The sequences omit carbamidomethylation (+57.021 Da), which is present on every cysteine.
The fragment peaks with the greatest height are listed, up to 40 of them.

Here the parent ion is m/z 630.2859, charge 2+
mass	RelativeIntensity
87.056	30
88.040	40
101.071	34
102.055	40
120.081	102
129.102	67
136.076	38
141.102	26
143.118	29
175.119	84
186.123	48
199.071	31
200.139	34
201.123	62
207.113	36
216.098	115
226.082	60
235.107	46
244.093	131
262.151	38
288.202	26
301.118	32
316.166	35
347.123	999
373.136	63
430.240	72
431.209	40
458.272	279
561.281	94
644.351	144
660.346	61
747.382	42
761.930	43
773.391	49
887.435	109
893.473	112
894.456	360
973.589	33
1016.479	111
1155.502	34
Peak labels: a(1) (87.056), imm E (102.055), y(1) (175.119), a(2) (216.098), b(2)-H2O (226.082), b(2) (244.093), y(2) (262.151), b(3) (373.136), y(4) (458.272), y(5) (644.351), y(6) (773.391), y(7) (887.435), y(8) (1016.479)
Hits:
1. NEENEWPVSR (99%)
Modifications: none
Elemental formula: C53H78N16O20
Theoretical neutral mass: 1258.5578 Da
Precursor mass error: -0.5 ppm
Matched intensity: 33%
Backbone bonds with an ion: 7 of 9
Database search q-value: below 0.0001

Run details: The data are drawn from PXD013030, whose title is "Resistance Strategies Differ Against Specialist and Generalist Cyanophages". Experimental condition: organism: Synechococcus; treatment: uninfected. The sample was digested using trypsin. The instrument in this experiment was Q Exactive; ions were fragmented by HCD.